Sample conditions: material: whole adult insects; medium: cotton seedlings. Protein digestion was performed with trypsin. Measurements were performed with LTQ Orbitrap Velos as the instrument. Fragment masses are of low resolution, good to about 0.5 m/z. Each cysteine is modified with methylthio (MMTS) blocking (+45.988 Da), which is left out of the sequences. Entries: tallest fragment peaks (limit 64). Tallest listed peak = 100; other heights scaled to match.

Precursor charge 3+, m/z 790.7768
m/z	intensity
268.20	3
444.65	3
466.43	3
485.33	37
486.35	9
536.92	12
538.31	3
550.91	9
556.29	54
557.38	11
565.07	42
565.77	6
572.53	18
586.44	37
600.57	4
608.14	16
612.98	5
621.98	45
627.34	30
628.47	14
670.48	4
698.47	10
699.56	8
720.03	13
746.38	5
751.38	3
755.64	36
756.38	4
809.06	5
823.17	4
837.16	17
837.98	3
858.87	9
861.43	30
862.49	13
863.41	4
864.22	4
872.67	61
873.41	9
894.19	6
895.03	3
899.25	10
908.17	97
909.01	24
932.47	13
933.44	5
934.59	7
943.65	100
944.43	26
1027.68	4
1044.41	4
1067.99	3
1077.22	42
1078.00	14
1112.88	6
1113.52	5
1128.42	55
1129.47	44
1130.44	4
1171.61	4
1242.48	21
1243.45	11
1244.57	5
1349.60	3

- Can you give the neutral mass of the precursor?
  2369.309 Da, from (m/z − 1.00728) × 3.

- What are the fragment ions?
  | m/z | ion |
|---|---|
| 943.65 | b20^2 |
| 908.17 | b19^2 |
| 872.67 | b18^2 |
| 1128.42 | y12 |
| 556.29 | y6 |
| 621.98 | b13^2 |
| 1129.47 | y12 M+1 |
| 565.07 | y12^2 |
| 1077.22 | b23^2 |
| 586.44 | b12^2 |
| 485.33 | y5 |
| 755.64 | b16^2 |
| 861.43 | y9 |
| 627.34 | y7 |
| 837.16 | b17^2 |
| 628.47 | y7 M+1 |
| 862.49 | y9 M+1 |
| 720.03 | b15^2 |
| 932.47 | y10 |
| 557.38 | y6 M+1 |
| 698.47 | y8 |
| 550.91 | b11^2 |
| 486.35 | y5 M+1 |
| 934.59 | b20-18^2 |
| 933.44 | y10 M+1 |
| 612.98 | b13-18^2 |
| 746.38 | b16-18^2 |
| 1027.68 | b22^2 |
| 670.48 | b14^2 |
| 600.57 | y13^2 |
| 1171.61 | b12 |
| 538.31 | y6-18 |

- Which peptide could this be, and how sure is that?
  VAVHDIPTPVAAAPVAYAAAPAVAK (prob. 99%)